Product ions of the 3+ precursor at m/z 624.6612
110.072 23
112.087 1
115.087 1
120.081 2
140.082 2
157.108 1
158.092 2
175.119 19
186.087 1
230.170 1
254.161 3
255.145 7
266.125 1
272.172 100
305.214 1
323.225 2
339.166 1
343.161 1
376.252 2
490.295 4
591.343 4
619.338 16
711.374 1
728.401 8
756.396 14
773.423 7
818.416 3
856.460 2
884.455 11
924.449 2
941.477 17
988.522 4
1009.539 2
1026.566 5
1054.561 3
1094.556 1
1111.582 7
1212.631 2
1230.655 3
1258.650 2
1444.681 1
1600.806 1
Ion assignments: 110.072 -> Imm-H | 112.087 -> Imm-R-NH3 | 120.081 -> Imm-F | 157.108 -> y1-H2O | 158.092 -> y1-NH3 | 175.119 -> y1 | 186.087 -> int. QG | 254.161 -> y2-H2O | 255.145 -> y2-NH3 | 266.125 -> int. HQ | 272.172 -> y2 | 305.214 -> tag ion | 343.161 -> int. LND | 376.252 -> b1 | 490.295 -> b2 | 591.343 -> a3 | 619.338 -> b3 | 728.401 -> a4 | 756.396 -> b4 | 818.416 -> y7 | 856.460 -> a5 | 884.455 -> b5 | 924.449 -> b6-NH3 | 941.477 -> b6 | 988.522 -> y9 | 1026.566 -> a7 | 1054.561 -> b7 | 1094.556 -> b8-NH3 | 1111.582 -> b8 | 1230.655 -> a9 | 1258.650 -> b9 | 1600.806 -> b12
Sequence: (+304.21)-ANEHQGIGFLNDPR
ID confidence: 0.99
Mods: a TMTpro tag on the N-terminus; Formula: C75[13C]7H127N23[15N]2O25; Mass error: +0.4 ppm; Share of listed intensity explained: 93%; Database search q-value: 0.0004; Protein: ATP-dependent helicase RENT1 (UPF1, A0A9F5IYI9); Location: 818-831; Protein's organism: Python bivittatus

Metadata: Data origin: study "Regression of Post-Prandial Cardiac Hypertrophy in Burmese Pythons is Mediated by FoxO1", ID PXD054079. This sample is of Python bivittatus origin. Recorded for this sample: material: heart ventricle tissue; mixed: pooled feeding timepoints (TMT multiplex). Proteins were digested with trypsin. The measurements were made on Q Exactive HF-X. Where isotope peaks gave a fragment's charge, it was converted to its singly charged m/z.